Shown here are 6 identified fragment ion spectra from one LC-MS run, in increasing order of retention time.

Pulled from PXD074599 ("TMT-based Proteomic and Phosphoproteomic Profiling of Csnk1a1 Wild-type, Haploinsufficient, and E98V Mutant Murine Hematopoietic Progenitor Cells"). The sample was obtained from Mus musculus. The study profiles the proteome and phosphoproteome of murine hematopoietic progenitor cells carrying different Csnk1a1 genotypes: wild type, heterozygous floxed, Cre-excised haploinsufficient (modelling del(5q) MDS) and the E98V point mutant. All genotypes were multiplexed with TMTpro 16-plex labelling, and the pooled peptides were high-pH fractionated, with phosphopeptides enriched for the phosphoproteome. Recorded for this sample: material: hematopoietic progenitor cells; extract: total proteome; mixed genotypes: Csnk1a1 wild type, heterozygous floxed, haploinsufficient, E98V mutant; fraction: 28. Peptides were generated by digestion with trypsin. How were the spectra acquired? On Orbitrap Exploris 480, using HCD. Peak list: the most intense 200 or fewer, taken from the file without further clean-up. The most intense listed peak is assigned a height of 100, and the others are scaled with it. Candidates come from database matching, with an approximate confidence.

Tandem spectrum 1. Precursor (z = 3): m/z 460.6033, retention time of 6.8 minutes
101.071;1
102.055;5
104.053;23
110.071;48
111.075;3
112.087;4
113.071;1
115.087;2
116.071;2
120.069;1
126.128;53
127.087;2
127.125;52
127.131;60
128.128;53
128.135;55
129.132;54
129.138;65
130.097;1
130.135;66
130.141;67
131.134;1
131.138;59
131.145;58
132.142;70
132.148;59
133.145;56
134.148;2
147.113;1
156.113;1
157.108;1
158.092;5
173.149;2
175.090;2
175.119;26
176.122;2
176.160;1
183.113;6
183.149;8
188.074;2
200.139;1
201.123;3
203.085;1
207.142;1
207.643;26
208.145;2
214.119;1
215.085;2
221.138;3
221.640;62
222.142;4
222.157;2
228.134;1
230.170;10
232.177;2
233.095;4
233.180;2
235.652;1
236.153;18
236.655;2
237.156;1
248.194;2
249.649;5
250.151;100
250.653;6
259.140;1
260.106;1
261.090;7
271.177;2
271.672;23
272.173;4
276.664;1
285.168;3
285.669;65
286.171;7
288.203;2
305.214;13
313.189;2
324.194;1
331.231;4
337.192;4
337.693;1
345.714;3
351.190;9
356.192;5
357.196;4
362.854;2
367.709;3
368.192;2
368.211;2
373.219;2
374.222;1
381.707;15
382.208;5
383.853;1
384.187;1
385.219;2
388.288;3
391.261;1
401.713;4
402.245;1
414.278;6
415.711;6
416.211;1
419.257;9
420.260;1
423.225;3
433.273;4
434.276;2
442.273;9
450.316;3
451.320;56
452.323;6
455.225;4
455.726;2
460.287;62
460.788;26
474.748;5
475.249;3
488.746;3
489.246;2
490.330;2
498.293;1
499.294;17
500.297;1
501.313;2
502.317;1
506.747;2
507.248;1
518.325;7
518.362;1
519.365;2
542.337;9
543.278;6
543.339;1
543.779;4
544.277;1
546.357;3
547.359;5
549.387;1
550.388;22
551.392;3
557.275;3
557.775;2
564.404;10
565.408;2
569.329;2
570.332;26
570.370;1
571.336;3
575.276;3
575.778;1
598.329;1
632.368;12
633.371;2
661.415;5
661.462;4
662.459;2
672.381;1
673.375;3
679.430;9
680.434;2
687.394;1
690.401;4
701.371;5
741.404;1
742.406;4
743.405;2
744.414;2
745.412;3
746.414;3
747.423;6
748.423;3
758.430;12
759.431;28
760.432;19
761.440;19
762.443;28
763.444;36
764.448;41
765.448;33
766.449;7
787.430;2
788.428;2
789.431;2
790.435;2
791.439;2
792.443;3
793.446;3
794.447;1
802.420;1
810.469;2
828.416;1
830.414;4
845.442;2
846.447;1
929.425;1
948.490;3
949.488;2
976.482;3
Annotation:
imm E 102.055
imm M 104.053
imm H 110.071
imm H M+1 111.075
reporter 126.128
reporter 127.125
reporter 127.131
reporter 128.128
reporter 128.135
reporter 129.132
reporter 129.138
reporter 130.135
reporter 130.141
reporter 131.134
reporter 131.138
reporter 131.145
reporter 132.142
reporter 132.148
reporter 133.145
reporter 134.148
AM-CO internal 175.090
AM internal 203.085
b1(2+) 221.640
b1(2+) M+1 222.142
ME-CO internal 233.095
b2(2+) 250.151
b2(2+) M+1 250.653
GAM internal 260.106
ME internal 261.090
b3-H2O(2+) 276.664
b3(2+) 285.669
b3(2+) M+1 286.171
intact tag 305.214
b4(2+) 351.190
a1 414.278
b5(2+) 415.711
b5(2+) M+1 416.211
b1 442.273
y1 451.320
y1 M+1 452.323
b2 499.294
b2 M+1 500.297
a3 542.337
a3 M+1 543.339
y2 550.388
y2 M+1 551.392
b3 570.332
b3 M+1 571.336
y3-H2O 661.415
a4 673.375
y3 679.430
y3 M+1 680.434
precursor(2+) 690.401
b4 701.371
y4-NH3 793.446
y4-NH3 M+1 794.447
a5 802.420
y4 810.469
b5 830.414
Candidate: [+304.2071]-HGAMEVK[+304.2071] [high, 95%]
Mass error: -0.5 ppm
Cleavages seen: 6 of 6
Taxon: Mus musculus

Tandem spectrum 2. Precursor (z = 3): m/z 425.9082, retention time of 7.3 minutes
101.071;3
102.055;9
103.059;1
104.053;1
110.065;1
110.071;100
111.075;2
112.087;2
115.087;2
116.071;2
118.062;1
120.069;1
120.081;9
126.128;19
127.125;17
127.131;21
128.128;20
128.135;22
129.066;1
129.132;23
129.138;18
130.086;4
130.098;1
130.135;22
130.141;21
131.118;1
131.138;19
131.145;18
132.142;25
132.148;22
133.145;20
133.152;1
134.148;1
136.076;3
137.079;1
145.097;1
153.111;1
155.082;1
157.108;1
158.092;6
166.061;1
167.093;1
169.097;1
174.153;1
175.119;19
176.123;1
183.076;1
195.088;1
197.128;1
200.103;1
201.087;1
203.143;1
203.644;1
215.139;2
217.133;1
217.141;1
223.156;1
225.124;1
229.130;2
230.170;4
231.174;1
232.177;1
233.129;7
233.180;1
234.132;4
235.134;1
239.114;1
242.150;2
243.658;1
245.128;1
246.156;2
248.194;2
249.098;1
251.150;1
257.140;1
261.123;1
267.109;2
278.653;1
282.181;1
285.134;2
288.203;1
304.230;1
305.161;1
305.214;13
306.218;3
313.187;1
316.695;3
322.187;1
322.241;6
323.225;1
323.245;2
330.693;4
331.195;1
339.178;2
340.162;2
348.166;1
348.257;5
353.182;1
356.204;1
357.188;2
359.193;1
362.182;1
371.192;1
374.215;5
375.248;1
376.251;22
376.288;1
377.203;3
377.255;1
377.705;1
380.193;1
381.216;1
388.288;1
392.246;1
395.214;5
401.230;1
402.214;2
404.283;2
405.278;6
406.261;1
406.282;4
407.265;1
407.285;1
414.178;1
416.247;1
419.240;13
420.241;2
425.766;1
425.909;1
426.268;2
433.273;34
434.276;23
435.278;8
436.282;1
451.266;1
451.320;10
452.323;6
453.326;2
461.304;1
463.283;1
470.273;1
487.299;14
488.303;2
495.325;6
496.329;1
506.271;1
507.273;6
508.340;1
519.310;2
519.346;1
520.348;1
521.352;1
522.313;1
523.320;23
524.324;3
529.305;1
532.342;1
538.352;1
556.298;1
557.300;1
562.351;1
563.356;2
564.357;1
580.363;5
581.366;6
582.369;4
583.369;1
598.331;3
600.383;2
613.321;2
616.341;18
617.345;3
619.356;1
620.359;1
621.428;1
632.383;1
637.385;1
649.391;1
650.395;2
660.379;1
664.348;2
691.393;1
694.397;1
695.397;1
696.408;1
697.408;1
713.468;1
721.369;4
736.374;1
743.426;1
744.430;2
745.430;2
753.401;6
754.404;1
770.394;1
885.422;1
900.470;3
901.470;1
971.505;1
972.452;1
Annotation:
imm Q 101.071
imm E 102.055
imm E M+1 103.059
imm H 110.071
imm H M+1 111.075
imm R-NH3 112.087
imm F 120.081
reporter 126.128
reporter 127.125
reporter 127.131
reporter 128.128
reporter 128.135
reporter 129.132
reporter 129.138
reporter 130.135
reporter 130.141
reporter 131.138
reporter 131.145
reporter 132.142
reporter 132.148
reporter 133.145
reporter 133.152
reporter 134.148
y1-H2O 157.108
y1-NH3 158.092
y1 175.119
y1 M+1 176.123
QA internal 200.103
y2-NH3 229.130
HE-CO internal 239.114
IQ internal 242.150
y2 246.156
HE-H2O internal 249.098
FH-CO internal 257.140
HE internal 267.109
FH internal 285.134
intact tag 305.214
intact tag M+1 306.218
IQA internal 313.187
b3(2+) 330.693
b3(2+) M+1 331.195
a1 348.257
EIQ-H2O internal 353.182
y3-H2O 356.204
y3-NH3 357.188
HEI-H2O internal 362.182
EIQ internal 371.192
y3 374.215
b1 376.251
y6(2+) 377.203
b1 M+1 377.255
y6(2+) M+1 377.705
HEI internal 380.193
b4(2+) 395.214
FHE internal 414.178
precursor(3+) 425.909
y4-NH3 470.273
y4 487.299
y4 M+1 488.303
a2 495.325
a2 M+1 496.329
b6-NH3(2+) 507.273
b2 523.320
b2 M+1 524.324
y5-H2O 598.331
y5 616.341
y5 M+1 617.345
a3 632.383
b3 660.379
y6-NH3 736.374
y6 753.401
y6 M+1 754.404
y7 900.470
y7 M+1 901.470
Candidate: [+304.2071]-AFHEIQAR [very high, 99%]
Mass error: -2.2 ppm
Cleavages seen: 7 of 7
Taxon: Mus musculus

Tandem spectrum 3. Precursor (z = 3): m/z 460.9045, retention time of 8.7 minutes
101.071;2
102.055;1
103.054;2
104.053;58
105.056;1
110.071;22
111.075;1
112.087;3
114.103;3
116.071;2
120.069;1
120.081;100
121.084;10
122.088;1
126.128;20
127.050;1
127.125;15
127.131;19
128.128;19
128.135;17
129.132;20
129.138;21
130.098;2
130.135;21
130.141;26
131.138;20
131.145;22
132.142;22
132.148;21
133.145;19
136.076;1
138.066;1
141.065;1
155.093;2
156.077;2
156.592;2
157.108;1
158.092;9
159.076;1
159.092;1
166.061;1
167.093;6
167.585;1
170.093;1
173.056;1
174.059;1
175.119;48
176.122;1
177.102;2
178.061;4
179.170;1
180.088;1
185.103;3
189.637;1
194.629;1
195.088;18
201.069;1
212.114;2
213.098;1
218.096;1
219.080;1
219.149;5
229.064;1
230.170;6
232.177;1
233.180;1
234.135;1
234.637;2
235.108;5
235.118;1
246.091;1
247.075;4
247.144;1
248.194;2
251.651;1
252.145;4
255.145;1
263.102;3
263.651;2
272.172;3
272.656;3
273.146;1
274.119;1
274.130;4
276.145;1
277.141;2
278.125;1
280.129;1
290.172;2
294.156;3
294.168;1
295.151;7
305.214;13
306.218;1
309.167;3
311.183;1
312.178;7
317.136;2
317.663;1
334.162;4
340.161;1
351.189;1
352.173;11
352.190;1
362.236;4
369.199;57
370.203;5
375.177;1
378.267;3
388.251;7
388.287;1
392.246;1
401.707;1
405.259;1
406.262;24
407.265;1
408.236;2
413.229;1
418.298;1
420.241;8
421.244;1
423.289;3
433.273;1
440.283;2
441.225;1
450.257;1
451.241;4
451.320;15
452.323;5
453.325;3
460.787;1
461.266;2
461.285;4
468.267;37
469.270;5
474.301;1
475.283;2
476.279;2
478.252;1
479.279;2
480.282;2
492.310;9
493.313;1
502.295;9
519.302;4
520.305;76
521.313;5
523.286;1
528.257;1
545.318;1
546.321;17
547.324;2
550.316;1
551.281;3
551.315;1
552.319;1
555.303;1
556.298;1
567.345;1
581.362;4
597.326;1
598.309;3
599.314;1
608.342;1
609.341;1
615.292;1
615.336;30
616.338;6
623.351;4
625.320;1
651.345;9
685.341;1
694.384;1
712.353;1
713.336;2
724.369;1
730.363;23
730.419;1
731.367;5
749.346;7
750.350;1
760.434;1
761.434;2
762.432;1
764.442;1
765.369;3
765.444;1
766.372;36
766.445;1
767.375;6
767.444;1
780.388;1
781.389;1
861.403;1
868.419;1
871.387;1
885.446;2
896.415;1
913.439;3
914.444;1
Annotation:
imm M 104.053
imm M M+1 105.056
imm H 110.071
imm H M+1 111.075
imm R-NH3 112.087
imm F 120.081
imm F M+1 121.084
imm F M+2 122.088
reporter 126.128
reporter 127.125
reporter 127.131
reporter 128.128
reporter 128.135
reporter 129.132
reporter 129.138
reporter 130.135
reporter 130.141
reporter 131.138
reporter 131.145
reporter 132.142
reporter 132.148
reporter 133.145
y2(2+) 156.592
y1-H2O 157.108
y1-NH3 158.092
GH-CO internal 167.093
y1 175.119
y1 M+1 176.122
y3(2+) 185.103
GH internal 195.088
NM-CO internal 218.096
MD-CO internal 219.080
FV-CO internal 219.149
y4(2+) 234.637
DF-CO internal 235.108
NM internal 246.091
MD internal 247.075
FV internal 247.144
DF internal 263.102
VGH internal 294.156
y2-H2O 294.168
y2-NH3 295.151
intact tag 305.214
intact tag M+1 306.218
y2 312.178
y3-H2O 351.189
y3-NH3 352.173
y3 369.199
y3 M+1 370.203
a1 378.267
b1 406.262
b1 M+1 407.265
FVGH internal 441.225
y4-H2O 450.257
y4-NH3 451.241
y4 468.267
y4 M+1 469.270
a2 492.310
a2 M+1 493.313
b2-H2O 502.295
b2 520.305
b2 M+1 521.313
y5-NH3 598.309
y5-NH3 M+1 599.314
y5 615.336
y5 M+1 616.338
a3 623.351
b3 651.345
y6-H2O 712.353
y6-NH3 713.336
y6 730.363
y6 M+1 731.367
b4-NH3 749.346
b4-NH3 M+1 750.350
b4 766.372
b4 M+1 767.375
y7 861.403
a5 885.446
b5-NH3 896.415
b5 913.439
b5 M+1 914.444
Candidate: [+304.2071]-TNMDFVGHR [very high, 99%]
Mass error: -1.7 ppm
Cleavages seen: 8 of 8
Taxon: Mus musculus

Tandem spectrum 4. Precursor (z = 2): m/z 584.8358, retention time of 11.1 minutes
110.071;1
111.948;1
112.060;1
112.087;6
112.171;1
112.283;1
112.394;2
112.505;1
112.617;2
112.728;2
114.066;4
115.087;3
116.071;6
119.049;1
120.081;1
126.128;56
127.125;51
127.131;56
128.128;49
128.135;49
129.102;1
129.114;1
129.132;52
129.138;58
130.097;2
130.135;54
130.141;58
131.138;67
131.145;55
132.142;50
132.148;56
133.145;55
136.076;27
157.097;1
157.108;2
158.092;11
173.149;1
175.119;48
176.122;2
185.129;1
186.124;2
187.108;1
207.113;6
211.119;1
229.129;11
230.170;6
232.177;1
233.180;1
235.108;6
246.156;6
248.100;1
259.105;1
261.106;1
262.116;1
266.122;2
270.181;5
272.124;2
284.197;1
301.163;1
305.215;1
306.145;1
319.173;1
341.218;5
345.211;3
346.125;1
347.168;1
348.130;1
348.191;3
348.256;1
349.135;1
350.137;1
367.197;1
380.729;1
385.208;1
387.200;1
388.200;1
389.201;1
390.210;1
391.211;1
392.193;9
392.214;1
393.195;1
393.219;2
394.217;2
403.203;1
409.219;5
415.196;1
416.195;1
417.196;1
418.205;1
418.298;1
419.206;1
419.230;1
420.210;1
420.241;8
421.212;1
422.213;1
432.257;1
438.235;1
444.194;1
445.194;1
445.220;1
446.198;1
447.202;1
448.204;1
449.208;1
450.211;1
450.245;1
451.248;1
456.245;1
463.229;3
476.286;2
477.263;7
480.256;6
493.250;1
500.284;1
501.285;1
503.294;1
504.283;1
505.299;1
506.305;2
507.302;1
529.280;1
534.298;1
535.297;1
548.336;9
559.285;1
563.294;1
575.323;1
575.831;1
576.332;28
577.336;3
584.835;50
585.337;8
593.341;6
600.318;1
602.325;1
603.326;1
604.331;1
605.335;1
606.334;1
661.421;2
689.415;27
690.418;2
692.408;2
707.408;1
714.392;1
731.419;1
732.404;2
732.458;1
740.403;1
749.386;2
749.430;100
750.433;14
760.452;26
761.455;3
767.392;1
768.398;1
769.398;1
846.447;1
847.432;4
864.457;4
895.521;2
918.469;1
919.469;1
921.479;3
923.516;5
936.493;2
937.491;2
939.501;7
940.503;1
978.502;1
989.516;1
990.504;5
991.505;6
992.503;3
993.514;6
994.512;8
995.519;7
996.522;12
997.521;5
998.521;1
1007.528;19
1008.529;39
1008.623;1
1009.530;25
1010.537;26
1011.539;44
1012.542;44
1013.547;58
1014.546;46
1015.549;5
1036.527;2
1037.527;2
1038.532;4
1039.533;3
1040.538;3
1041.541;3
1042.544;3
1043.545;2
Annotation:
imm R-NH3 112.087
reporter 126.128
reporter 127.125
reporter 127.131
reporter 128.128
reporter 128.135
GV-CO internal 129.102
imm R 129.114
reporter 129.132
reporter 129.138
reporter 130.135
reporter 130.141
reporter 131.138
reporter 131.145
reporter 132.142
reporter 132.148
reporter 133.145
imm Y 136.076
GV internal 157.097
y1-H2O 157.108
y1-NH3 158.092
y1 175.119
y1 M+1 176.122
LA internal 185.129
AY-CO internal 207.113
y2-NH3 229.129
AY internal 235.108
y2 246.156
GVL internal 270.181
VLA internal 284.197
intact tag 305.215
AYA internal 306.145
GVLA internal 341.218
LAY internal 348.191
y3-H2O 391.211
y3-NH3 392.193
y3-NH3 M+1 393.195
y3 409.219
LAYA internal 419.230
b1 420.241
y4-NH3 463.229
b2 477.263
y4 480.256
a3 548.336
b3 576.332
b3 M+1 577.336
precursor(2+) 584.835
precursor(2+) M+1 585.337
y5 593.341
a4 661.421
b4 689.415
b4 M+1 690.418
y6 692.408
y7-NH3 732.404
a5 732.458
y7 749.430
y7 M+1 750.433
b5 760.452
b5 M+1 761.455
a6 895.521
b6 923.516
Candidate: [+304.2071]-DGVLAYAR [very high, 99%]
Mass error: -0.2 ppm
Cleavages seen: 7 of 7
Taxon: Mus musculus

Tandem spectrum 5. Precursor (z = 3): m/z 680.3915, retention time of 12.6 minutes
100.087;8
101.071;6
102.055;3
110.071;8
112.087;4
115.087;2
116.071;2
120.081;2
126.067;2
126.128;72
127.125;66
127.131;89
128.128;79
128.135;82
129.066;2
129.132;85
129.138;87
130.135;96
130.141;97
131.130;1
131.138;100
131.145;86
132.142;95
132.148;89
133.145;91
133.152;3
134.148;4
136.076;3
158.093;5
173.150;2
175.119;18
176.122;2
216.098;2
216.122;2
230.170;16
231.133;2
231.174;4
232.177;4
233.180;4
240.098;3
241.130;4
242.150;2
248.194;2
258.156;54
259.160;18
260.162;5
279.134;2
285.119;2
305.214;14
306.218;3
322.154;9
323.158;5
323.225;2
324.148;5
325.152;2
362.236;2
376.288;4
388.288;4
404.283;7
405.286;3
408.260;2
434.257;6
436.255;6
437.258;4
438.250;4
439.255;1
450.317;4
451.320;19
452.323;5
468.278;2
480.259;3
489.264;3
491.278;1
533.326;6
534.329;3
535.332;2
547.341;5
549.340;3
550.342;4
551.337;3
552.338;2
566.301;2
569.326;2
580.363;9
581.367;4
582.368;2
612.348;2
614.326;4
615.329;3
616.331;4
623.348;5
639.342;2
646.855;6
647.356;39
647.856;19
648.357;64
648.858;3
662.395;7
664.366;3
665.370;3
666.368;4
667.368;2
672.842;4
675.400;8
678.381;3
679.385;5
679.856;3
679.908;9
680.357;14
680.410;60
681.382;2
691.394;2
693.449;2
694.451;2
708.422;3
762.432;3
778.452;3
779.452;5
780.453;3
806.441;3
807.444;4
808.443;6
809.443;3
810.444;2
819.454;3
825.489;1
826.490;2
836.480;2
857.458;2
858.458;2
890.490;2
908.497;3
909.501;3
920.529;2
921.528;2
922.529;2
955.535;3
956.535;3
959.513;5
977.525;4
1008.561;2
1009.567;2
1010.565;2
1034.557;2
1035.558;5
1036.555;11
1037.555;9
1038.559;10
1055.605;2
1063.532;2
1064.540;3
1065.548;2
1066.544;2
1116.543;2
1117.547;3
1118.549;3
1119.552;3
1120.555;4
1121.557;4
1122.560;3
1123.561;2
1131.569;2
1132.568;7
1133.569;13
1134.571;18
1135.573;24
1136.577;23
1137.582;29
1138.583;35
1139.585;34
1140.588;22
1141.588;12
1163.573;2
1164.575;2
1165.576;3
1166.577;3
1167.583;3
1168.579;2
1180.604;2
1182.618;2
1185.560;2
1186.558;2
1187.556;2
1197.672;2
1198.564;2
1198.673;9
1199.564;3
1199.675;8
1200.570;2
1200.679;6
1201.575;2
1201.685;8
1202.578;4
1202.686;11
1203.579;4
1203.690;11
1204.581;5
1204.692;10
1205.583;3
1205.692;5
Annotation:
imm Q 101.071
imm E 102.055
reporter 126.128
reporter 127.125
reporter 127.131
reporter 128.128
reporter 128.135
reporter 129.132
reporter 129.138
reporter 130.135
reporter 130.141
reporter 131.138
reporter 131.145
reporter 132.142
reporter 132.148
reporter 133.145
reporter 133.152
reporter 134.148
intact tag 305.214
intact tag M+1 306.218
b1 434.257
y1 451.320
y1 M+1 452.323
b2 547.341
y2 580.363
y2 M+1 581.367
y2 M+2 582.368
b3 675.400
y3-NH3 691.394
y3 708.422
b4 762.432
y4-NH3 819.454
y4 836.480
b5 890.490
b6-H2O 959.513
b6 977.525
Candidate: [+304.2071]-ELQSQSLLQQEK[+304.2071] [high, 90%]
Mass error: -1.4 ppm
Cleavages seen: 10 of 11
Taxon: Mus musculus

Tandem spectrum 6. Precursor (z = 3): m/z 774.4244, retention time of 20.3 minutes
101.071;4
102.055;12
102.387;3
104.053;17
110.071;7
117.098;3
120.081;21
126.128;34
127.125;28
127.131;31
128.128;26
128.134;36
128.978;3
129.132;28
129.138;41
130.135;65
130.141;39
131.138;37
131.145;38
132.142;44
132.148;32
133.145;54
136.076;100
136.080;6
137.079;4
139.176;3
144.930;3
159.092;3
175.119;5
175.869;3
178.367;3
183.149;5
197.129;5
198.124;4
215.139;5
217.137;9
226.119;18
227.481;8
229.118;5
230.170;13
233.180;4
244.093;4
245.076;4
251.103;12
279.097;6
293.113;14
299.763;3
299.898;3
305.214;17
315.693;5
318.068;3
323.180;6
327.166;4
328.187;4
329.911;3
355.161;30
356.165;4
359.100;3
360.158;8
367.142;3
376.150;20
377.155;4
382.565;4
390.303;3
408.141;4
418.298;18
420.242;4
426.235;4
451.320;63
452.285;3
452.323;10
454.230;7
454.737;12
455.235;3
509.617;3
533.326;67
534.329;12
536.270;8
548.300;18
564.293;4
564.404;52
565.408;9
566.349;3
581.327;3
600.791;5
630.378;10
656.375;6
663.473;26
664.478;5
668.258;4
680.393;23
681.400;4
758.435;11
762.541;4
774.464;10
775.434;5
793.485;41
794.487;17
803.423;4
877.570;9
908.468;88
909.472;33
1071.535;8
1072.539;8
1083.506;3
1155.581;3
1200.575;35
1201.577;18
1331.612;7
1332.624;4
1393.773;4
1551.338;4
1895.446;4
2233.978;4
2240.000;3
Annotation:
imm E 102.055
imm M 104.053
reporter 126.128
reporter 127.125
reporter 127.131
reporter 128.128
reporter 128.134
reporter 129.132
reporter 129.138
reporter 130.135
reporter 130.141
reporter 131.138
reporter 131.145
reporter 132.142
reporter 132.148
reporter 133.145
imm Y 136.076
imm Y M+1 137.079
ID internal 229.118
YD-CO internal 251.103
YD internal 279.097
YE internal 293.113
intact tag 305.214
IDV internal 328.187
MID internal 360.158
DPY internal 376.150
DPY internal M+1 377.155
a1 390.303
DYE internal 408.141
b1 418.298
y1 451.320
y1 M+1 452.323
b2 533.326
b2 M+1 534.329
y2 564.404
y2 M+1 565.408
b3 630.378
y3 663.473
y3 M+1 664.478
PYDYE internal 668.258
y4 762.541
y5 877.570
b5 908.468
b5 M+1 909.472
b6 1071.535
b6 M+1 1072.539
b7 1200.575
b7 M+1 1201.577
b8 1331.612
b8 M+1 1332.624
Candidate: [+304.2071]-LDPYDYEMIDVVLK[+304.2071] [very high, 99%]
Mass error: -0.3 ppm
Cleavages seen: 12 of 13
Taxon: Mus musculus